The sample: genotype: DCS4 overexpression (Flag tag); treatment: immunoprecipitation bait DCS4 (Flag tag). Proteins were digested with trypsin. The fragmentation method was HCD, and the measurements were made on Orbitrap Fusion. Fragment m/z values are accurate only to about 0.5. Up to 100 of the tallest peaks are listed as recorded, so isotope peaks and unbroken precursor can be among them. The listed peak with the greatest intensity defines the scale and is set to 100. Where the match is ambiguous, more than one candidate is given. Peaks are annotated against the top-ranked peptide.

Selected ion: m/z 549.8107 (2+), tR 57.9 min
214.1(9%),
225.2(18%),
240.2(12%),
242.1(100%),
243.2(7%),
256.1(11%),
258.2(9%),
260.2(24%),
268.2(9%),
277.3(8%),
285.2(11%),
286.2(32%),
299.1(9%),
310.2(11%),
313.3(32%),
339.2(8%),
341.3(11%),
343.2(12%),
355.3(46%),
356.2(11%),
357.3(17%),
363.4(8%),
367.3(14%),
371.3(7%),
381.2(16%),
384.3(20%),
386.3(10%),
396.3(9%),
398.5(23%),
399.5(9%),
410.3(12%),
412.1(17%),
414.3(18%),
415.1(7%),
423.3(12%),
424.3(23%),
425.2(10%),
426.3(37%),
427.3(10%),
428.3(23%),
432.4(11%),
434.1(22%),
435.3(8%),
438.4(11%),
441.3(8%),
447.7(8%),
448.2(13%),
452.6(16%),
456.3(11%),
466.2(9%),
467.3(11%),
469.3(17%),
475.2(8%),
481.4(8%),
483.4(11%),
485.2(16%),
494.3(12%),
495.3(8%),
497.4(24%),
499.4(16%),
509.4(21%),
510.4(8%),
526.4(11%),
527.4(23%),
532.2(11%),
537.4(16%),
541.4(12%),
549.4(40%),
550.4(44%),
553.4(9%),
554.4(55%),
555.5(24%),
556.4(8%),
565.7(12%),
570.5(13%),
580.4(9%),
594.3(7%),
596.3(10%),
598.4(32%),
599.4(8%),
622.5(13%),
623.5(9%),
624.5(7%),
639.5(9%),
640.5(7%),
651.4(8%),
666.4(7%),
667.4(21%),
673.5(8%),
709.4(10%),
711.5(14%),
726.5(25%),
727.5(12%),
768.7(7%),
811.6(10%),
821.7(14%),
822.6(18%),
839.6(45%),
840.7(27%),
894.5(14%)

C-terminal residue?
Glutamine (Q).

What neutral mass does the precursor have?
1097.607 Da, where the mass equals 2 times (m/z − 1.00728).

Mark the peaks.
260.2 y2, 673.5 y7, 242.1 b2, 355.3 b3, 426.3 b4, 497.4 b5, 554.4 b6, 667.4 b7, 839.6 b9, 414.3 y4-H2O, 225.2 b2-NH3, 537.4 b6-NH3, 214.1 a2, 356.2 b3 iso1, 427.3 b4 iso1, 555.5 b6 iso1, 840.7 b9 iso1

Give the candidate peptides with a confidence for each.
IQLAAGIDGIQ
Match confidence: 0.98
Other possibilities: none in contention

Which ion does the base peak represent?
At m/z 242.1: b2, corresponding to the first 2 residues (IQ), charge 1+.